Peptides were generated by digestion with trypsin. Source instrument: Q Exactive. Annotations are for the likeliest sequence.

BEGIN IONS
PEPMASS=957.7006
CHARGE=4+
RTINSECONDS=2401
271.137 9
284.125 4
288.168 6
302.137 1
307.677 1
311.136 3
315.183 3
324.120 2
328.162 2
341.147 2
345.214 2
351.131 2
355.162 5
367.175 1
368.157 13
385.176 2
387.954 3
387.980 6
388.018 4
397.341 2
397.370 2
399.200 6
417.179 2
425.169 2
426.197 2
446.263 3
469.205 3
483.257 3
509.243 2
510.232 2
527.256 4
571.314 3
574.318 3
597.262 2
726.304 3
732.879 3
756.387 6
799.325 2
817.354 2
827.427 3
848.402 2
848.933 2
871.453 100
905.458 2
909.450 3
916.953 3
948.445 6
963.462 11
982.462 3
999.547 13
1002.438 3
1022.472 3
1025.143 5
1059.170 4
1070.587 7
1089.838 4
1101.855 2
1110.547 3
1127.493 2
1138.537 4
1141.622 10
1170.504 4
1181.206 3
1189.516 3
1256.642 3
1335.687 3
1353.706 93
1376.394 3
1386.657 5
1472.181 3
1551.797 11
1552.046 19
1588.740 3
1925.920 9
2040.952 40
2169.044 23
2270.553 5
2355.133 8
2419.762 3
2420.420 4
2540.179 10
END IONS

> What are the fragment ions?
- 345.214: y3
- 446.263: y4
- 574.318: y5
- 871.453: y8
- 999.547: y9
- 1070.587: y10
- 1141.622: y11
- 571.314: y11 2+
- 1256.642: y12
- 1353.706: y13
- 848.933: y16 2+
- 1925.920: y18
- 963.462: y18 2+
- 2040.952: y19
- 2169.044: y20
- 2355.133: y21
- 1472.181: y26 2+
- 271.137: b3
- 399.200: b4
- 527.256: b5
- 756.387: y7-H2O
- 1335.687: y13-H2O
- 732.879: y14-NH3 2+
- 509.243: b5-H2O
- 510.232: b5-NH3
- 284.125: int. PDA
- 302.137: int. ETA
- 315.183: int. WK
- 328.162: int. AQQ
- 341.147: int. QPD
- 355.162: int. PDAA
- 417.179: int. TEW
- 426.197: int. PAEQ
- 483.257: int. PDAAK

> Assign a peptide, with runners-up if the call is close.
AAQQQQTETATEWWKDNDTNQPDAAKPAEQTTPK (prob. 99%)